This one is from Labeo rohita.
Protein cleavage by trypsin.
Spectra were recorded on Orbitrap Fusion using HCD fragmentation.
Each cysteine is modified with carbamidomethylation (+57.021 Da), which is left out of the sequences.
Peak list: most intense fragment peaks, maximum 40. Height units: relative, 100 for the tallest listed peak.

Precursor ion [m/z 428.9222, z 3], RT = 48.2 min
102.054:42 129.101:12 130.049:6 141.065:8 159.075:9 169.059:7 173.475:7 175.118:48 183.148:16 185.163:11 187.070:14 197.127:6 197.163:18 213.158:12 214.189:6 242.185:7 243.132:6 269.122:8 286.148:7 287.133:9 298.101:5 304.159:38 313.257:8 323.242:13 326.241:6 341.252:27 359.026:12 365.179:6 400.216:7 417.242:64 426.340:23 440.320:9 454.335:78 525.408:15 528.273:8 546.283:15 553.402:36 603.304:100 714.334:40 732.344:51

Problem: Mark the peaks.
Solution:
mz,ion
175.118,y1
304.159,y2
417.242,y3
546.283,y4
603.304,y5
732.344,y6
242.185,b2
341.252,b3
454.335,b4
553.402,b5
286.148,y2-H2O
287.133,y2-NH3
400.216,y3-NH3
528.273,y4-H2O
714.334,y6-H2O
323.242,b3-H2O
214.189,a2
313.257,a3
426.340,a4
525.408,a5
159.075,int(EG-CO)
169.059,int(EG-H2O)
185.163,int(LV-CO)
187.070,int(EG)
213.158,int(LV)
243.132,int(EL)
326.241,int(LVI)
102.054,Imm-E

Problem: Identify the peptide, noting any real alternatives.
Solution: KLVIVEGELER
P(correct): 99%

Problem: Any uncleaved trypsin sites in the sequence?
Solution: The peptide has 1, after K1.

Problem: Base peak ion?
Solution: The identity of the m/z 603.304 peak is y5: the last 5 residues (GELER), charge 1+.

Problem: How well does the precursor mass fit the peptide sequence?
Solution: The theoretical value, m/z 428.9222, yields a relative error of -0.1 ppm.

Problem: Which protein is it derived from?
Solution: F-box only 22-like protein (ROHU_034125, A0A498LC85), residues 144 to 154; the same sequence is also encoded elsewhere (other genes: 2).